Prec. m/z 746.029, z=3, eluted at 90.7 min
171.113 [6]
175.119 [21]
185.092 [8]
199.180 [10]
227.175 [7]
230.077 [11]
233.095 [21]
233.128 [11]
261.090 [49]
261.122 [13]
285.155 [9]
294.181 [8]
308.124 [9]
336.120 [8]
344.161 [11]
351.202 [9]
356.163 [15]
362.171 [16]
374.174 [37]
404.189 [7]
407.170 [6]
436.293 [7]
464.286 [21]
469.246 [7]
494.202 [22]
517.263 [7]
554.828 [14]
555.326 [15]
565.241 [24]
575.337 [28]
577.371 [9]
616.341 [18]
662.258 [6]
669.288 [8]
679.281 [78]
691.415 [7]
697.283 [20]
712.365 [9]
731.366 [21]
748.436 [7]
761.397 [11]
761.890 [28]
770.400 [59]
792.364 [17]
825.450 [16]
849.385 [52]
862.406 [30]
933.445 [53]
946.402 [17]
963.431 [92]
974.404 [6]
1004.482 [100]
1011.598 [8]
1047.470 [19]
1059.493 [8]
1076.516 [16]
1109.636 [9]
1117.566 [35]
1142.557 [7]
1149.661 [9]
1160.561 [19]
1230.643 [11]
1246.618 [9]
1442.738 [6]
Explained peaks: 175.119: y1; 407.170: y3; 494.202: y4; 565.241: y5; 679.281: y6; 792.364: y7; 849.385: y8; 963.431: y9; 1076.516: y10; 1246.618: y12; 1442.738: y14; 770.400: y15++; 336.120: b3; 697.283: b6; 1047.470: b10; 1160.561: b11; 662.258: y6-NH3; 946.402: y9-NH3; 1059.493: y10-NH3; 761.397: y15-H2O++; 761.890: y15-NH3++; 1142.557: b11-H2O; 308.124: a3; 669.288: a6; 171.113: internal-GL; 199.180: internal-LI-CO; 227.175: internal-LI; 233.128: internal-YP-CO; 261.122: internal-YP; 285.155: internal-ING; 294.181: internal-PPV; 344.161: internal-PYT-H2O; 351.202: internal-PPVG; 362.171: internal-PYT; 464.286: internal-PPVGL; 577.371: internal-PPVGLI
Proposed sequence: N[+0.9840]GYPYTPPVGLINGLNASCER [85%] or anything else [15%]
Protein: L-aspartate--glyoxylate aminotransferase (bhcA, A1B8Z3); Species: Paracoccus denitrificans

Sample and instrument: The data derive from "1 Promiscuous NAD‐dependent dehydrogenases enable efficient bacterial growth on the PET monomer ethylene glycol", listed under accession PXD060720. Sample: Paracoccus denitrificans SD1. Conditions of this sample: material: cells. The proteins underwent trypsin digestion. The instrument in this experiment was Orbitrap Exploris 480; ions were fragmented by HCD.